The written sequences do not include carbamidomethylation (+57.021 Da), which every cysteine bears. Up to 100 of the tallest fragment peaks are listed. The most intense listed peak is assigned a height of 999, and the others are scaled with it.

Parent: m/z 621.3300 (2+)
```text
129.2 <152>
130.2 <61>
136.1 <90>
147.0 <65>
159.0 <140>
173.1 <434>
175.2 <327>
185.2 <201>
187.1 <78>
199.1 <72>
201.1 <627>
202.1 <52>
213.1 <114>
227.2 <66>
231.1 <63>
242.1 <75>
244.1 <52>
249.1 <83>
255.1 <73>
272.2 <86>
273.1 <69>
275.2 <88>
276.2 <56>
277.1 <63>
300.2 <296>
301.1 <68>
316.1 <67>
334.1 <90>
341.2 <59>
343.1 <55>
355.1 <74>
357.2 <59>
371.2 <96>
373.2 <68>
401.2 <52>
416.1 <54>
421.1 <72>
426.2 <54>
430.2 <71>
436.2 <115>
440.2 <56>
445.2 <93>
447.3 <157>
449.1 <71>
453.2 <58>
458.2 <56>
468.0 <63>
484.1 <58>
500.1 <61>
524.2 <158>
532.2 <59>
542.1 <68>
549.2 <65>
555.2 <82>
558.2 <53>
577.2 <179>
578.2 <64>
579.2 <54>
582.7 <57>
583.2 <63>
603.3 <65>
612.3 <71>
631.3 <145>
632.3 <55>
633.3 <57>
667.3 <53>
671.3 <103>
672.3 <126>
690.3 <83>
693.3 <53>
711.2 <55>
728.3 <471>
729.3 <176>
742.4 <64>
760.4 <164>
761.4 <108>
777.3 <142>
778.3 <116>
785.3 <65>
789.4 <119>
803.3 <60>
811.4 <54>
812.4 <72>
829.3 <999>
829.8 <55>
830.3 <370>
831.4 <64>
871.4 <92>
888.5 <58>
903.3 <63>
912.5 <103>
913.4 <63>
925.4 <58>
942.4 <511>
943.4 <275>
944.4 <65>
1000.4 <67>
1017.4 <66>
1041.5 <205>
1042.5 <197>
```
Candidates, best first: {"SLVITGFAYDR": "99%"}
Mods: none | Mass error: +0.2 ppm | Backbone bonds with an ion: 8 of 10 | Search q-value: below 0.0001 | From protein: Inositol-1-monophosphatase (Tery_0756, Q117Z0) | Residues: 155-165 | Species: Trichodesmium erythraeum | Measured neutral mass: 1240.645 Da
Peak identities:
136.1: imm. Y
173.1: a2
175.2: y1
201.1: b2
272.2: a3
300.2: b3
436.2: y3-17
453.2: y3
524.2: y4
671.3: y5
711.2: y6-17
728.3: y6
729.3: y6 isotope
789.4: b8
811.4: y7-18
812.4: y7-17
829.3: y7
942.4: y8
943.4: y8 isotope
1041.5: y9

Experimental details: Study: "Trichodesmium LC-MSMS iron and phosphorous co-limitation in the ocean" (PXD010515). Organism of origin: Trichodesmium erythraeum IMS101. Recorded for this sample: strain: IMS101. Enzyme: trypsin. Instrument | Orbitrap Fusion. Expect fragment mass errors of up to 0.5 m/z.